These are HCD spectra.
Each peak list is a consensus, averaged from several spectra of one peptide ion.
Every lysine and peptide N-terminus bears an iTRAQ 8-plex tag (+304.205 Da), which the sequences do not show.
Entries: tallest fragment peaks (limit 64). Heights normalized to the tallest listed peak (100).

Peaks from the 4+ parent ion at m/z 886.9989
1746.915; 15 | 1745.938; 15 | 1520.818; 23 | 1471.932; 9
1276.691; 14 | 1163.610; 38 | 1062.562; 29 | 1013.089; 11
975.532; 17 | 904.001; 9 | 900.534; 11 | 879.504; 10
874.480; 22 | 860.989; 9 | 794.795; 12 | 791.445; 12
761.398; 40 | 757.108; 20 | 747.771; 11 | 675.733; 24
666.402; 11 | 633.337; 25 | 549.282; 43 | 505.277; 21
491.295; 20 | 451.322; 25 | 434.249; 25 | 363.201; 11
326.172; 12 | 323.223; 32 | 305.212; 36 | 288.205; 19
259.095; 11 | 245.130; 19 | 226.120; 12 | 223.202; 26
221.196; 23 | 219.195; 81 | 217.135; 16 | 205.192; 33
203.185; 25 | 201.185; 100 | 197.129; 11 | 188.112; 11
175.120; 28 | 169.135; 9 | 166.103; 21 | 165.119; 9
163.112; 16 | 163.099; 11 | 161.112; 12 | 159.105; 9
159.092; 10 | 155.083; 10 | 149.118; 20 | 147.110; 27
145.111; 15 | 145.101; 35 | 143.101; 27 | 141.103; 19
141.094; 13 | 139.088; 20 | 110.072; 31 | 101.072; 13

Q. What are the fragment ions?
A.
175.12: y1 +R
363.20: y3 +ST
505.28: y5 +AA
633.34: y6 +Q
761.40: y7 +Q
874.48: y8 +L
975.53: y9 +T
1062.56: y10 +S
1163.61: y11 +T
1276.69: y12 +I
1520.82: y14 +PF
1745.94: y17 +PGA
549.28: b2 +ED
491.30: b3(2+) +K
900.53: b8(2+)
1013.09: b11(2+) +PGA
675.73: b11(3+)
757.11: b13(3+) +PF
794.80: b14(3+) +I
226.12: internal PGA
101.07: immonium Q
305.21: whole tag
1746.92: y17 iso1

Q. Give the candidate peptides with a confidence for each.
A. EDKPTTSKPGAPFITSTLQQAASTR
Confidence in the match: 99%